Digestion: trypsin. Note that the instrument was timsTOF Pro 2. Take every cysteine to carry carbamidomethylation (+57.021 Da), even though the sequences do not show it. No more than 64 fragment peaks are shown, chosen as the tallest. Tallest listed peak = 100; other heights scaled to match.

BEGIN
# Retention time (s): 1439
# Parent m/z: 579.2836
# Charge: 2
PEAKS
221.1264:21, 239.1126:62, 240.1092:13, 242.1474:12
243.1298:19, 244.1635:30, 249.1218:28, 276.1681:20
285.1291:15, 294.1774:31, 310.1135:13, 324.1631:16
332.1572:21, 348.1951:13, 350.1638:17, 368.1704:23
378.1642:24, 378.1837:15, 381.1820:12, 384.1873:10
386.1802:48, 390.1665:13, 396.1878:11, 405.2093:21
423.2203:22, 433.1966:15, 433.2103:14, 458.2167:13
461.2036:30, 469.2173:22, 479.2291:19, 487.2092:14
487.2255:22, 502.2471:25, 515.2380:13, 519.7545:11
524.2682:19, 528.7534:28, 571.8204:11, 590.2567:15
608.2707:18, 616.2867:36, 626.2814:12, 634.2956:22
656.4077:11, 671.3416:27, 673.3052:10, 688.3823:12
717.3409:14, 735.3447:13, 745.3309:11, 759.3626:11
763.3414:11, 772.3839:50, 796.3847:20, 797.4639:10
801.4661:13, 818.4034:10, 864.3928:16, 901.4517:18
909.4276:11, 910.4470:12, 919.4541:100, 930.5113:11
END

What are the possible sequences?
THFTFTEFK (0.99)

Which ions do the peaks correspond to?
919.4541 y7; 239.1126 b2; 772.3839 y6; 386.1802 b3; 616.2867 b5-H2O; 294.1774 y2; 249.1218 internal-FT; 528.7534 y8++; 671.3416 y5; 378.1642 internal-FTE; 368.1704 b6++; 487.2255 b4; 634.2956 b5; 423.2203 y3; 469.2173 b4-H2O; 221.1264 internal-FT-CO; 405.2093 y3-H2O; 276.1681 y2-H2O; 524.2682 y4; 901.4517 y7-H2O; 864.3928 b7; 378.1837 y6-NH3++; 717.3409 b6-H2O; 735.3447 b6; 396.1878 internal-FTF; 519.7545 y8-H2O++